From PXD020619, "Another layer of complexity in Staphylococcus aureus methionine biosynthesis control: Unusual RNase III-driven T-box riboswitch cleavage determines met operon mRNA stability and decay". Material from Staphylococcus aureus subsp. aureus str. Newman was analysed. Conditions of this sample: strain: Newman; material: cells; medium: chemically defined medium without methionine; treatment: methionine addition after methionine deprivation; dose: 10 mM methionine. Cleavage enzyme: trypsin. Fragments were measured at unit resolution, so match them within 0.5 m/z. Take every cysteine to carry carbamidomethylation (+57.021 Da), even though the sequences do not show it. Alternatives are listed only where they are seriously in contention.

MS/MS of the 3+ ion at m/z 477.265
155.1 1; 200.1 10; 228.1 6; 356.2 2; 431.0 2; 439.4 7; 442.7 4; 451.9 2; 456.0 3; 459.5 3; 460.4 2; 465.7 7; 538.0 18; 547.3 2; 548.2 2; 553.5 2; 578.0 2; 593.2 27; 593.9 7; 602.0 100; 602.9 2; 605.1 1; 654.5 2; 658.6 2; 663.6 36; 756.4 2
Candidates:
1. NIQITYTHAQLK, probability 90%
Mods: none; Elemental formula: C64H104N18O19; Intensity explained: 69%; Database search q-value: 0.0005; From protein: DUF1806 family protein (NWMN_0531, A0A0H3K6H0); Protein positions: 52-63; Species: Staphylococcus aureus
Assignments: 602.0 y10 2+, 593.2 y10-H2O 2+ or y10-NH3 2+, 538.0 y9 2+, 200.1 a2, 439.4 y11 3+, 228.1 b2, 459.5 y4, 431.0 y7 2+, 356.2 b3